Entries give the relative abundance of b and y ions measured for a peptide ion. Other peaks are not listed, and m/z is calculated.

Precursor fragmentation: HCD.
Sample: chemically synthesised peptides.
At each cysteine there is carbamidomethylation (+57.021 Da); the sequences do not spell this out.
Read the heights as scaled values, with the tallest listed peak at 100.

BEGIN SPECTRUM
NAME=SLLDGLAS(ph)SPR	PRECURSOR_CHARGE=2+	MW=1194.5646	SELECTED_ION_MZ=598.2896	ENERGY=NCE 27
882.372 | 100 "y8"; 201.123 | 91 "b2"; 597.239 | 75 "y5";
995.456 | 65 "y9"; 767.345 | 63 "y7"; 272.172 | 42 "y2";
526.202 | 32 "y4"; 175.119 | 26 "y1"; 314.207 | 25 "b3";
837.375 | 20 "b8"; 498.232 | 14 "y9++"; 670.377 | 12 "b7";
486.256 | 11 "b5"; 429.234 | 9 "b4"
END SPECTRUM

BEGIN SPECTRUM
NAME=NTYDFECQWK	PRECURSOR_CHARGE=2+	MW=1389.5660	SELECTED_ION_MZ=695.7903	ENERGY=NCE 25
1175.483 | 100 "y8"; 1012.419 | 83 "y7"; 216.098 | 45 "b2";
897.392 | 41 "y6"; 750.324 | 24 "y5"; 621.281 | 19 "y4";
588.245 | 13 "y8++"; 333.192 | 10 "y2"; 147.113 | 9 "y1";
379.161 | 8 "b3"; 494.188 | 7 "b4"; 638.769 | 6 "y9++";
449.200 | 4 "y6++"; 461.251 | 4 "y3"; 1276.530 | 2 "y9";
641.257 | 1 "b5"
END SPECTRUM

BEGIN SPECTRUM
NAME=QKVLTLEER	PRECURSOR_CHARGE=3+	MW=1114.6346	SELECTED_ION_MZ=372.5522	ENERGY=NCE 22
433.204 | 100 "y3"; 546.288 | 49 "y4"; 304.162 | 22 "y2";
647.336 | 16 "y5"; 273.648 | 15 "y4++"; 175.119 | 10 "y1";
570.361 | 8 "b5"; 324.172 | 5 "y5++"; 760.420 | 5 "y6";
285.684 | 4 "b5++"; 356.229 | 3 "b3"; 469.313 | 3 "b4";
494.295 | 3 "y8++"; 342.226 | 2 "b6++"; 859.488 | 2 "y7";
217.106 | 1 "y3++"
END SPECTRUM

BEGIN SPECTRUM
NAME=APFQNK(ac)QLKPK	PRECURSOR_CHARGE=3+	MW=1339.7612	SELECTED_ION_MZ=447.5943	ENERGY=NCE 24
586.843 | 100 "y9++"; 635.369 | 54 "y10++"; 244.166 | 29 "y2";
513.309 | 20 "y8++"; 169.097 | 15 "b2"; 485.345 | 15 "y4";
449.279 | 12 "y7++"; 372.261 | 10 "y3"; 613.403 | 10 "y5";
897.552 | 7 "y7"; 147.113 | 5 "y1"; 316.166 | 5 "b3";
364.690 | 5 "b6++"; 392.258 | 5 "y6++"; 444.224 | 2 "b4";
728.373 | 2 "b6"
END SPECTRUM

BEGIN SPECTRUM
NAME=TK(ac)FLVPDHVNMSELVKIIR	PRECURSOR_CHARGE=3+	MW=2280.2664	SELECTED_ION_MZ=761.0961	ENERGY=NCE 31
825.953 | 100 "y14++"; 272.160 | 47 "b2"; 419.229 | 33 "b3";
1202.693 | 33 "y10"; 1005.564 | 32 "y17++"; 875.488 | 29 "y15++";
719.914 | 28 "y12++"; 957.609 | 13 "y8"; 532.313 | 12 "b4";
175.119 | 9 "y1"; 932.030 | 9 "y16++"; 1301.761 | 8 "y11";
1088.650 | 7 "y9"; 529.382 | 6 "y4"; 1650.900 | 6 "y14";
288.203 | 5 "y2"; 870.577 | 5 "y7"; 401.287 | 3 "y3";
777.427 | 3 "y13++"; 628.450 | 2 "y5"; 997.543 | 2 "b17++";
1553.847 | 2 "y13"
END SPECTRUM

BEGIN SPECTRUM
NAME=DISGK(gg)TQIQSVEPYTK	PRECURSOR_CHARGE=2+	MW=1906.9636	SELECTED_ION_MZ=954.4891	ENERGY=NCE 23
508.277 | 100 "y4"; 840.434 | 95 "y14++"; 1400.702 | 61 "b12";
1293.668 | 55 "y11"; 637.319 | 46 "y5"; 951.478 | 45 "y8";
796.918 | 39 "y13++"; 957.500 | 36 "b8"; 823.420 | 33 "y7";
1271.659 | 28 "b11"; 615.310 | 25 "b5"; 1064.562 | 24 "y9";
1085.559 | 23 "b9"; 1192.621 | 23 "y10"; 844.416 | 17 "b7";
716.357 | 15 "b6"; 768.407 | 15 "y12++"; 896.976 | 15 "y15++";
248.160 | 10 "y2"; 736.388 | 9 "y6"; 1172.591 | 8 "b10";
229.118 | 4 "b2"; 881.436 | 4 "b15++"; 147.113 | 3 "y1";
1660.818 | 3 "b14"
END SPECTRUM

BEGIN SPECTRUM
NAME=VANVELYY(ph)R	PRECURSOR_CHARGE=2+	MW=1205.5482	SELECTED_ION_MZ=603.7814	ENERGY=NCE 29
823.339 | 100 "y5"; 694.296 | 98 "y4"; 285.156 | 83 "b3";
1036.450 | 71 "y7"; 922.407 | 69 "y6"; 581.212 | 44 "y3";
171.113 | 35 "b2"; 1107.487 | 27 "y8"; 384.224 | 17 "b4";
175.119 | 15 "y1"; 461.707 | 4 "y6++"; 518.729 | 3 "y7++";
554.247 | 3 "y8++"
END SPECTRUM

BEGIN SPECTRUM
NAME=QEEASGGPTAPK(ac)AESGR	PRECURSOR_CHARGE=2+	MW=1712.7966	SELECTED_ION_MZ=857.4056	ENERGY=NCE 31
786.410 | 100 "y7"; 1055.548 | 45 "y10"; 1169.591 | 41 "y12";
1256.623 | 38 "y13"; 857.448 | 26 "y8"; 1112.569 | 25 "y11";
1327.660 | 17 "y14"; 258.108 | 14 "b2"; 387.151 | 13 "b3";
519.252 | 13 "y5"; 319.172 | 12 "y3"; 1456.703 | 10 "y15";
448.215 | 9 "y4"; 528.278 | 7 "y10++"; 458.188 | 5 "b4";
958.495 | 5 "y9"; 232.140 | 4 "y2"; 659.263 | 4 "b7";
689.358 | 3 "y6"; 928.401 | 3 "b10"; 175.119 | 2 "y1";
545.220 | 2 "b5"; 602.242 | 2 "b6"
END SPECTRUM

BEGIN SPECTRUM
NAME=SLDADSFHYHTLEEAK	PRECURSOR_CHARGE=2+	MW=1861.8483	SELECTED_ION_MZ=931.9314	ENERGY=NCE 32
681.328 | 100 "y11++"; 827.426 | 79 "y7"; 218.150 | 77 "y2";
1127.548 | 77 "y9"; 316.150 | 71 "b3"; 774.360 | 71 "y13++";
990.489 | 67 "y8"; 201.123 | 63 "b2"; 831.873 | 63 "y14++";
147.113 | 50 "y1"; 758.839 | 46 "b13++"; 823.360 | 43 "b14++";
1173.496 | 41 "b10"; 873.374 | 40 "b8"; 1361.648 | 37 "y11";
637.775 | 35 "b11++"; 690.367 | 35 "y6"; 564.278 | 34 "y9++";
347.193 | 31 "y3"; 1036.437 | 29 "b9"; 1662.740 | 29 "y14";
476.235 | 26 "y4"; 502.214 | 26 "b5"; 587.252 | 25 "b10++";
1516.670 | 24 "b13"; 858.879 | 22 "b15++"; 1645.713 | 21 "b14";
1716.750 | 21 "b15"; 1476.675 | 20 "y12"; 589.319 | 17 "y5"
END SPECTRUM

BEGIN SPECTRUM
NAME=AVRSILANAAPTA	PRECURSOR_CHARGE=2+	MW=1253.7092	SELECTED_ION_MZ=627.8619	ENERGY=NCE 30
288.155 | 100 "y3"; 967.568 | 94 "b10"; 896.531 | 14 "b9";
448.769 | 13 "b9++"; 191.103 | 10 "y2"; 413.251 | 10 "b8++";
171.113 | 8 "b2"; 825.494 | 7 "b8"; 359.193 | 6 "y4";
711.451 | 5 "b7"; 640.414 | 4 "b6"; 527.330 | 2 "b5";
484.288 | 1 "b10++"
END SPECTRUM

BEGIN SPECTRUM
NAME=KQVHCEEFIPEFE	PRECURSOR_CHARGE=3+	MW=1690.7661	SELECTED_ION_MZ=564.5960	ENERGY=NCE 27
586.282 | 100 "b9++"; 295.129 | 76 "y2"; 148.060 | 70 "y1";
529.740 | 69 "b8++"; 699.330 | 49 "b11++"; 1171.556 | 43 "b9";
521.224 | 23 "y4"; 1058.472 | 18 "b8"; 634.808 | 15 "b10++";
456.206 | 10 "b7++"; 772.864 | 8 "b12++"; 911.404 | 4 "b7";
493.288 | 3 "b4"; 356.229 | 2 "b3"; 653.319 | 1 "b5";
1397.652 | 1 "b11"
END SPECTRUM